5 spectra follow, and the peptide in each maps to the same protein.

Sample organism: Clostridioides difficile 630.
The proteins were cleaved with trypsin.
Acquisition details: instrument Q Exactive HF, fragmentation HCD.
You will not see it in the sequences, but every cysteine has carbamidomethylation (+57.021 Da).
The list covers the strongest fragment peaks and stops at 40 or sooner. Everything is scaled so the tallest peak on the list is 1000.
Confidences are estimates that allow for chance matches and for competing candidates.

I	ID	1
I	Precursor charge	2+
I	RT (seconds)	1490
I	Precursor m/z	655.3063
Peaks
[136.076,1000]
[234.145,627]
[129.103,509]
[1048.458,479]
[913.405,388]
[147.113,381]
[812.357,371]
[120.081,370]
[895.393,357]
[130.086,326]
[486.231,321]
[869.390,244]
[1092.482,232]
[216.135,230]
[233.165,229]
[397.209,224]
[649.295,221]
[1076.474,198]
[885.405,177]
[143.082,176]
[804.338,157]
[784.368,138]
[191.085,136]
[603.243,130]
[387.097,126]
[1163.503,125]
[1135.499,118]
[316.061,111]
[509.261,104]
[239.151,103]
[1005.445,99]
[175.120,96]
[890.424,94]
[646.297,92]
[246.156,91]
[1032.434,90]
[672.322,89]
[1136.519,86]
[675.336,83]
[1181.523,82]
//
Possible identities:
1) VRDDYYTYSK: 0.99
Peak annotations: {"y1": 147.11, "y2": 234.15, "y3": 397.21, "b4": 486.23, "b5": 649.30, "b6": 812.36, "b7": 913.41, "b8": 1076.47, "b9": 1163.50, "y1-H2O": 129.10, "y1-NH3": 130.09, "y2-H2O": 216.14, "b2-NH3": 239.15, "b7-H2O": 895.39, "a6": 784.37, "a7": 885.41, "a9": 1135.50, "precursor-H2O²⁺": 646.30, "imm Y": 136.08}

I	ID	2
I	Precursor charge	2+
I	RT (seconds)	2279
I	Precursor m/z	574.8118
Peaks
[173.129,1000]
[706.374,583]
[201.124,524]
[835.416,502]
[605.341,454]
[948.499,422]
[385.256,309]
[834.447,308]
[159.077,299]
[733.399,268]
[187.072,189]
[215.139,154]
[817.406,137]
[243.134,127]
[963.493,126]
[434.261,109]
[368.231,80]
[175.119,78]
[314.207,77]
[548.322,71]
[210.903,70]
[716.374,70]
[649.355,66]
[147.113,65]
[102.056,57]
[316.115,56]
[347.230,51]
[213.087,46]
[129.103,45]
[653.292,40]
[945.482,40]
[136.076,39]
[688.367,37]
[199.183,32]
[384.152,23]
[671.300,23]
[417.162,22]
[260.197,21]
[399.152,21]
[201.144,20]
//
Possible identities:
1) SLLEGSQSSIK: 0.99
Peak annotations: {"y1": 147.11, "y2": 260.20, "y3": 347.23, "y4": 434.26, "y6": 649.36, "y7": 706.37, "y8": 835.42, "y9": 948.50, "b2": 201.12, "b3": 314.21, "y1-H2O": 129.10, "y7-H2O": 688.37, "y8-H2O": 817.41, "a2": 173.13, "internal EG-CO": 159.08, "internal EG": 187.07, "internal LE-CO": 215.14, "internal LE": 243.13, "imm E": 102.06}

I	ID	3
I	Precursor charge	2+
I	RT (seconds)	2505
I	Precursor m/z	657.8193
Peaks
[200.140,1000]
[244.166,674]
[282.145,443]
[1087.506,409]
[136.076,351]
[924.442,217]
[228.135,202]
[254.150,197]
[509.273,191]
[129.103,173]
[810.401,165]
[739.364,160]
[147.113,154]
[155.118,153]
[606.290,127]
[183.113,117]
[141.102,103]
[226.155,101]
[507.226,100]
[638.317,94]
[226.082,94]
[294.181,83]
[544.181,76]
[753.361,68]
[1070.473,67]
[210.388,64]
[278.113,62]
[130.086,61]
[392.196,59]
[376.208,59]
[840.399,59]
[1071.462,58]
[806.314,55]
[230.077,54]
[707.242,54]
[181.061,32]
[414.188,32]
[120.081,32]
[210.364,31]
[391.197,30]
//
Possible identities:
1) NIYNATESQFK: 0.99
Peak annotations: {"y1": 147.11, "y2": 294.18, "y4": 509.27, "y5": 638.32, "y6": 739.36, "y7": 810.40, "y8": 924.44, "y9": 1087.51, "b2": 228.14, "b3": 391.20, "y1-H2O": 129.10, "y1-NH3": 130.09, "y9-NH3": 1070.47, "a2": 200.14, "internal YN": 278.11, "imm F": 120.08, "imm Y": 136.08}

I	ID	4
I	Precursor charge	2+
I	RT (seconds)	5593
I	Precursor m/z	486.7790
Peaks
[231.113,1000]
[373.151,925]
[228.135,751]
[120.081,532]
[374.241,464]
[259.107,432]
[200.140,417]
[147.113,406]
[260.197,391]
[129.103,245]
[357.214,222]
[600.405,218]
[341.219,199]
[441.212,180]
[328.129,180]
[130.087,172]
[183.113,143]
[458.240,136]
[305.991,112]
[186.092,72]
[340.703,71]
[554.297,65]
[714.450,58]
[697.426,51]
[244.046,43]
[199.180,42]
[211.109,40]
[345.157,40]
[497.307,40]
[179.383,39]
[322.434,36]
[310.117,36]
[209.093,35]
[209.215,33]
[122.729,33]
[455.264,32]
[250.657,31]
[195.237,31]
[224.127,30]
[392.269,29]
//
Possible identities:
1) (pyro)-QFNILNIK: 0.99
Peak annotations: {"y1": 147.11, "y2": 260.20, "y3": 374.24, "y5": 600.41, "y6": 714.45, "b2": 259.11, "b3": 373.15, "y1-H2O": 129.10, "y1-NH3": 130.09, "y3-NH3": 357.21, "y6-NH3": 697.43, "a2": 231.11, "a3": 345.16, "internal NI-CO": 200.14, "internal NI": 228.14, "internal NIL": 341.22, "internal NILN": 455.26, "imm F": 120.08}

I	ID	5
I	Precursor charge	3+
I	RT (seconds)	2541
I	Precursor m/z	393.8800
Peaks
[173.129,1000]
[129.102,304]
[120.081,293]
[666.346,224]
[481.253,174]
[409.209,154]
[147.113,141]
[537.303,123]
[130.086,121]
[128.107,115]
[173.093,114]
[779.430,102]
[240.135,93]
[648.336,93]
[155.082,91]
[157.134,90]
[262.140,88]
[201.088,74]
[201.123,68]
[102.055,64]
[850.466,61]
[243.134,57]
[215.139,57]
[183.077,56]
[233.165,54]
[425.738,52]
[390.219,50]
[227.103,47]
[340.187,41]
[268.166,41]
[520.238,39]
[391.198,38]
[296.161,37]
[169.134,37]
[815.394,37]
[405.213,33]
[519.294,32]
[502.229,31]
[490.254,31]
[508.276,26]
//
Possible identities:
1) SIEAIEKFDK: 0.99
Peak annotations: {"y1": 147.11, "y2": 262.14, "y3": 409.21, "y4": 537.30, "y5": 666.35, "y6": 779.43, "y6²⁺": 390.22, "y7": 850.47, "y7²⁺": 425.74, "y8²⁺": 490.25, "b2": 201.12, "y1-H2O": 129.10, "y1-NH3": 130.09, "y3-H2O": 391.20, "y4-H2O": 519.29, "y5-H2O": 648.34, "y8-H2O²⁺": 481.25, "a2": 173.13, "internal EA-CO": 173.09, "internal EA-H2O": 183.08, "internal EA": 201.09, "internal IE-CO": 215.14, "internal IE": 243.13, "internal EKF": 405.21, "internal EKFD": 520.24, "imm E": 102.06, "imm F": 120.08}

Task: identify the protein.
Membrane protein (CD630_19280, Q187N9).

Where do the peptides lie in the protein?
VRDDYYTYSK (63-72), SIEAIEKFDK (218-227), SLLEGSQSSIK (248-258), QFNILNIK (270-277), NIYNATESQFK (305-315).

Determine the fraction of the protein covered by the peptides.
11% coverage, from 50 of 452 residues.